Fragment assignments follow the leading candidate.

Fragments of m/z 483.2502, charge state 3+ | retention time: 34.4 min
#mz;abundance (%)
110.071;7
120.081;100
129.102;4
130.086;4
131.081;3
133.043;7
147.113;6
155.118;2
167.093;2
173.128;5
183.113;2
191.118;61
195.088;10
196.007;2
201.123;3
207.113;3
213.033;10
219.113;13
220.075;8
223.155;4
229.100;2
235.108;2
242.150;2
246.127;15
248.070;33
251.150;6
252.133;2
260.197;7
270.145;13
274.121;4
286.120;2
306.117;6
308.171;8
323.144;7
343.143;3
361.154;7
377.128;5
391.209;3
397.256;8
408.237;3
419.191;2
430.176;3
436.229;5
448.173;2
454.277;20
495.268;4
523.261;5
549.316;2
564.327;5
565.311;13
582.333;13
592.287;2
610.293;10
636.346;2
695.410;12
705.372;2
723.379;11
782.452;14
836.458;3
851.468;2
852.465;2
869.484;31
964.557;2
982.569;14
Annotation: 147.113 -> y_1 | 260.197 -> y_2 | 397.256 -> y_3 | 454.277 -> y_4 | 582.333 -> y_5 | 782.452 -> y_7 | 869.484 -> y_8 | 982.569 -> y_9 | 219.113 -> b_2 | 129.102 -> y_1-H2O | 130.086 -> y_1-NH3 | 565.311 -> y_5-NH3 | 851.468 -> y_8-H2O | 852.465 -> y_8-NH3 | 964.557 -> y_9-H2O | 191.118 -> a_2 | 167.093 -> int(GH-CO) | 173.128 -> int(LS-CO) | 183.113 -> int(LS-H2O) | 195.088 -> int(GH) | 201.123 -> int(LS) | 207.113 -> int(FS-CO) | 220.075 -> int(SC[Carbamidomethyl]-CO) | 223.155 -> int(HI-CO) | 235.108 -> int(FS) | 242.150 -> int(LQ) | 246.127 -> int(C[Carbamidomethyl]L-CO) | 248.070 -> int(SC[Carbamidomethyl]) | 251.150 -> int(HI) | 274.121 -> int(C[Carbamidomethyl]L) | 308.171 -> int(GHI) | 323.144 -> int(QGH) | 343.143 -> int(SC[Carbamidomethyl]L-H2O) | 361.154 -> int(SC[Carbamidomethyl]L) | 436.229 -> int(LQGH) | 110.071 -> immonium H | 120.081 -> immonium F | 133.043 -> immonium C(cam)
Candidate: AFSC[Carbamidomethyl]LSSLQGHIK, probability 0.99
Calculated monoisotopic mass: 1446.7289 Da
Explained intensity: 80%
Measured neutral mass: 1446.729 Da

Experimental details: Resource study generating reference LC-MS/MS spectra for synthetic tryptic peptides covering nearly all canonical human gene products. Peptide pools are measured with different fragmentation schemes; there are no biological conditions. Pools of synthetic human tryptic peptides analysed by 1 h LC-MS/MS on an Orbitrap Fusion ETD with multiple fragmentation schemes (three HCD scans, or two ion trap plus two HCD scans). Experimental condition: run type: standard. Fragment ions were generated by HCD. The sample consists of synthetic peptides.